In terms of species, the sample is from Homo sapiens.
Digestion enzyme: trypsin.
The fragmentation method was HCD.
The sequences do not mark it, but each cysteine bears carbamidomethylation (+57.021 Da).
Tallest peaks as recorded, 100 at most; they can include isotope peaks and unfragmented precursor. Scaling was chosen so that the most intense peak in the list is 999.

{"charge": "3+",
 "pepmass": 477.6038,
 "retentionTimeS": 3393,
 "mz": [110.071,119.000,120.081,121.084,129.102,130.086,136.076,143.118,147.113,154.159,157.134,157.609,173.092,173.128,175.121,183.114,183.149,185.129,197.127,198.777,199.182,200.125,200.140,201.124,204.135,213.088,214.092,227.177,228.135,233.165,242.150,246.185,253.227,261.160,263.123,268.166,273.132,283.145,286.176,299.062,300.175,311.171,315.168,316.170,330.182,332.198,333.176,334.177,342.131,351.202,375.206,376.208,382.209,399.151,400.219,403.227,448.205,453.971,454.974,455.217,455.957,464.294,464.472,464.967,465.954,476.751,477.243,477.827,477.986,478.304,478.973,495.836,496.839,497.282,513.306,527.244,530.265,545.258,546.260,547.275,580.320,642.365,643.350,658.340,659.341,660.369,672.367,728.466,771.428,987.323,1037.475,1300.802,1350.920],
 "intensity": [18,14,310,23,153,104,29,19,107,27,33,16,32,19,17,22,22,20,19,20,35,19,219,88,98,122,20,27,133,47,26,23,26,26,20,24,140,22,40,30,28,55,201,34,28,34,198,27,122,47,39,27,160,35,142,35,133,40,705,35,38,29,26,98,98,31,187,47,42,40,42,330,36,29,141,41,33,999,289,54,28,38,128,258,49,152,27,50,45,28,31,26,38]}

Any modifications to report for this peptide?
No, nothing to report.

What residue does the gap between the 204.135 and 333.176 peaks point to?
That is a gap of 129.041, so it matches glutamate (E) (residue mass 129.043).

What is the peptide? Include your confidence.
NITAIFILPDEGK
Posterior probability: 0.99

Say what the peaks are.
* 120.081 = immonium F
* 121.084 = immonium F iso1
* 129.102 = y1-H2O
* 130.086 = y1-NH3
* 147.113 = y1
* 157.134 = internal-AI-CO
* 173.092 = internal-TA
* 185.129 = internal-AI
* 199.182 = internal-IL-CO
* 200.140 = a2
* 204.135 = y2
* 213.088 = internal-PD
* 214.092 = internal-PD iso1
* 227.177 = internal-IL
* 228.135 = b2
* 233.165 = internal-IF-CO
* 261.160 = internal-IF
* 268.166 = internal-ITA-H2O
* 273.132 = y5(2+)
* 286.176 = internal-ITA
* 311.171 = b3-H2O
* 315.168 = y3-H2O
* 316.170 = y3-H2O iso1
* 332.198 = internal-AIF
* 333.176 = y3
* 334.177 = y3 iso1
* 342.131 = internal-PDE
* 382.209 = b4-H2O
* 399.151 = internal-PDEG
* 400.219 = b4
* 448.205 = y4
* 455.217 = internal-LPDE
* 513.306 = b5
* 527.244 = y5-H2O
* 545.258 = y5
* 546.260 = y5 iso1
* 642.365 = b6-H2O
* 643.350 = b6-NH3
* 658.340 = y6
* 659.341 = y6 iso1
* 660.369 = b6
* 771.428 = y7

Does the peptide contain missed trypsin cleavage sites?
None present.

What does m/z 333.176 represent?
The ion y3 accounts for m/z 333.176: the last 3 residues (EGK), charge 1+.

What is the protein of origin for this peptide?
Serpin A12 (SERPINA12, Q8IW75), residues 267 to 279.